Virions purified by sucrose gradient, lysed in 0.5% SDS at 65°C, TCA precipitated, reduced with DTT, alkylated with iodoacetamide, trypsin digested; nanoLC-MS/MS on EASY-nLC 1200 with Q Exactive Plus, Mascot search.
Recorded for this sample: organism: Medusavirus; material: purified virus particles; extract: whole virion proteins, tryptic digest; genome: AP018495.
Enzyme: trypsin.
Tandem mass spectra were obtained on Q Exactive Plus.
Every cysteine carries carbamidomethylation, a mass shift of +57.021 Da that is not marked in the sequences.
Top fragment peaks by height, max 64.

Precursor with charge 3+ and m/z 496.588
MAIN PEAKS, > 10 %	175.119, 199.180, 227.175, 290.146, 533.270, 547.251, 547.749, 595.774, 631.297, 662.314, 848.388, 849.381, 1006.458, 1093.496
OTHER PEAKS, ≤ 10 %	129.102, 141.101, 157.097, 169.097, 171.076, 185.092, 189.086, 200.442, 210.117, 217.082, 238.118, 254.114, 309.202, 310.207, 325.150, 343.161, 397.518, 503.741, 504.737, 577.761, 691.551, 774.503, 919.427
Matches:
1) LLAPSSAWEKDDR: firm
Modified residues: none
Explained intensity: 83%
Backbone bonds with an ion: 10 of 12
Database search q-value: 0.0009
Measured neutral mass: 1486.742 Da
Peak annotations: 141.101: internal-AP-CO, 157.097: internal-PS-CO, 169.097: internal-AP, 175.119: y1, 185.092: internal-PS, 199.180: a2, 227.175: b2, 290.146: y2, 343.161: internal-APSS, 397.518: y10 3+, 503.741: y8 2+, 533.270: y4, 547.251: y9 2+, 547.749: y9 2+ 13C, 595.774: y10 2+, 631.297: y11 2+, 662.314: y5, 848.388: y6, 919.427: y7, 1006.458: y8, 1093.496: y9